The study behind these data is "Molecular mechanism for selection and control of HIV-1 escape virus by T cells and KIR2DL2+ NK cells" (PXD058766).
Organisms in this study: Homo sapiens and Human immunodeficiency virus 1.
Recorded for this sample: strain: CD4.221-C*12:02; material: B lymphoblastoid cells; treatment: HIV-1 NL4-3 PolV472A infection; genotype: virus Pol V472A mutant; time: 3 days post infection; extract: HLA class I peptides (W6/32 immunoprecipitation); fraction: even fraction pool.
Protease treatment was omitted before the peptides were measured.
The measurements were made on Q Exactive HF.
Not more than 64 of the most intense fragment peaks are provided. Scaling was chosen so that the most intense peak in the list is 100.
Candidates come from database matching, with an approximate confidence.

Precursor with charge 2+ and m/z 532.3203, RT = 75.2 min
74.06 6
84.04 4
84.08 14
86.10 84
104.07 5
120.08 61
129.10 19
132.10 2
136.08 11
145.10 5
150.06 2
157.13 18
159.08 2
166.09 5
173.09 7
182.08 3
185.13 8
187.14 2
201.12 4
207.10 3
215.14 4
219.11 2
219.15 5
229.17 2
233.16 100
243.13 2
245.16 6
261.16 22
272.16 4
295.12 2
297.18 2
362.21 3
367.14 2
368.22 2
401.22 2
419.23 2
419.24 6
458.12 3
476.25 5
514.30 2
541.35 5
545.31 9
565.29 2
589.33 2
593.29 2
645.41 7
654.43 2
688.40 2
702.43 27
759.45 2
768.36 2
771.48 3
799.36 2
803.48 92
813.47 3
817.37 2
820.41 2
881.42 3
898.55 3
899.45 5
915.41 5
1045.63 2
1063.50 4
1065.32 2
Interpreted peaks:
- immonium T, 74.06
- immonium L/I, 86.10
- immonium F, 120.08
- y1, 150.06
- internal TG, 159.08
- internal IT-CO, 187.14
- internal IT, 215.14
- a2, 233.16
- b2, 261.16
- internal ITG, 272.16
- b3, 362.21
- b4-H2O, 401.22
- b4, 419.23
- y3, 419.24
- b5-H2O, 514.30
- y5, 645.41
- y6, 702.43
- y7, 803.48
- y8-H2O, 898.55
Best candidate: FITGLIRIM
Posterior probability: 0.99
PTMs: none; Formula: C50H86N12O11S; Backbone bonds with an ion: 5 of 8; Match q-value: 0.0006; Protein match: Sacsin (SACS, Q9NZJ4); Position in protein: 4011-4019; Species: Homo sapiens; Precursor neutral mass: 1062.626 Da; Residues the ladder does not order: F1-I2, R7-I8